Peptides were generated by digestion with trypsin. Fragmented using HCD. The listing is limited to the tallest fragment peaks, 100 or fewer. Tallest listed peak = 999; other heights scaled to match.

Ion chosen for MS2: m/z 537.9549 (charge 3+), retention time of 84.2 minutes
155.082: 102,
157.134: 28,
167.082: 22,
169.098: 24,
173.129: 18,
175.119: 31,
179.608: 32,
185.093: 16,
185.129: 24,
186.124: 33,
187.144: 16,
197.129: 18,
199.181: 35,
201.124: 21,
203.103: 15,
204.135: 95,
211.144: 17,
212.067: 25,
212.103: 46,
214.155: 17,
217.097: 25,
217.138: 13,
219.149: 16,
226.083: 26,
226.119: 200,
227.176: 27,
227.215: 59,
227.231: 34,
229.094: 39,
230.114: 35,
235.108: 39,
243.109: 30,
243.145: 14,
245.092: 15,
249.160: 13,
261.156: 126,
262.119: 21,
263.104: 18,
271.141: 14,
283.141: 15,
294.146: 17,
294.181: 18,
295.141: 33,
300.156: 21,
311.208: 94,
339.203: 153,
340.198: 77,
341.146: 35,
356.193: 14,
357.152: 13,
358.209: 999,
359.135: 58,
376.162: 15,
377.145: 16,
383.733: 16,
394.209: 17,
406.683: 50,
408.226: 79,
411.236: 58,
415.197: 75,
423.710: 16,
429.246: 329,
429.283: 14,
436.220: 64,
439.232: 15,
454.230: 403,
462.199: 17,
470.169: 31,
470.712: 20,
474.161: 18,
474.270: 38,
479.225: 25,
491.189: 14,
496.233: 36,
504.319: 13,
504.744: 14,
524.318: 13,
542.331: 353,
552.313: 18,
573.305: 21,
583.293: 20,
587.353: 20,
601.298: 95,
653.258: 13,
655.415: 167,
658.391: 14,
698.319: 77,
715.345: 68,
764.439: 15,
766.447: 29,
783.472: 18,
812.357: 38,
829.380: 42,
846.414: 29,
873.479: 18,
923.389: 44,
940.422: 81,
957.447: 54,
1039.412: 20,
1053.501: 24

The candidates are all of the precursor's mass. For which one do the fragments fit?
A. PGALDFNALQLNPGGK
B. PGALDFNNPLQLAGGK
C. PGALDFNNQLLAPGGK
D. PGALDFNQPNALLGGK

Candidate C. b and y ions with a match: 10 for A, 10 for B, 16 for C and 8 for D.

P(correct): 99%
Peak assignments: b2 = 155.082, int(AL-28) = 157.134, int(AP) = 169.098, y4^2 = 179.608, int(AL) = 185.129, y2-18 = 186.124, int(LL-28) = 199.181, y2 = 204.135, int(PGG) = 212.103, b3 = 226.119, int(LL) = 227.176, int(NN) = 229.094, int(DF-28) = 235.108, int(NQ) = 243.109, y3-18 = 243.145, y3 = 261.156, int(FN) = 262.119, int(DF) = 263.104, int(APGG) = 283.141, int(ALD) = 300.156, a4 = 311.208, b4 = 339.203, y4-18 = 340.198, int(NQL) = 356.193, int(NNQ) = 357.152, y4 = 358.209, int(FNN) = 376.162, int(DFN) = 377.145, y5 = 429.246, b5-18 = 436.220, b5 = 454.230, int(DFNN) = 491.189, y6 = 542.331, a6 = 573.305, b6-18 = 583.293, b6 = 601.298, y7 = 655.415, b7-17 = 698.319, b7 = 715.345, y8-17 = 766.447, y8 = 783.472, b8-17 = 812.357, b8 = 829.380, b9-17 = 940.422, b9 = 957.447, b10-17 = 1053.501